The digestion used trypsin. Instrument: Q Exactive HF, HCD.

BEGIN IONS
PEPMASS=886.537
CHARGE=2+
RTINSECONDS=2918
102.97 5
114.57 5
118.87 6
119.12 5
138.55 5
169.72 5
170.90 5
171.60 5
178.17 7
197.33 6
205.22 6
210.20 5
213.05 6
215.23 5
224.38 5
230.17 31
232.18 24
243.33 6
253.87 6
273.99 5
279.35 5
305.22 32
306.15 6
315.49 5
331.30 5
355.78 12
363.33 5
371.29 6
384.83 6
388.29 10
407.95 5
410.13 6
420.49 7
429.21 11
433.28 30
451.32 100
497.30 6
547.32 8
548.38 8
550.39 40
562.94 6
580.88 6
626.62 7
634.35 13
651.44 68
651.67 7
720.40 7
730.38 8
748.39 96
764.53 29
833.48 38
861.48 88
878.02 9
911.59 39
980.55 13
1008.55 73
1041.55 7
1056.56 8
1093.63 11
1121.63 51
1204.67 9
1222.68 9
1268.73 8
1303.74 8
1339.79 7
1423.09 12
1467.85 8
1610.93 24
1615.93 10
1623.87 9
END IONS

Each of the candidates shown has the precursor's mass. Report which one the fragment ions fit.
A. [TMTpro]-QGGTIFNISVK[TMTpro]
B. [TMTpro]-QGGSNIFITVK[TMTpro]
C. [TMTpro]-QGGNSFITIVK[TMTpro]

Answer: B
Tally of matched b and y ions: 6 for A, 14 for B and 9 for C.

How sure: 99%
Explained peaks: y1 at 451.32 | y2 at 550.39 | y3 at 651.44 | y4 at 764.53 | y5 at 911.59 | y10 at 1339.79 | b1 at 433.28 | b3 at 547.32 | b4 at 634.35 | b5 at 748.39 | b6 at 861.48 | b7 at 1008.55 | b8 at 1121.63 | b9 at 1222.68 | b5-H2O at 730.38 | b9-H2O at 1204.67 | b10-H2O at 1303.74 | a5 at 720.40 | a6 at 833.48 | a7 at 980.55 | a8 at 1093.63 | p-NH3++ at 878.02 | intact tag at 305.22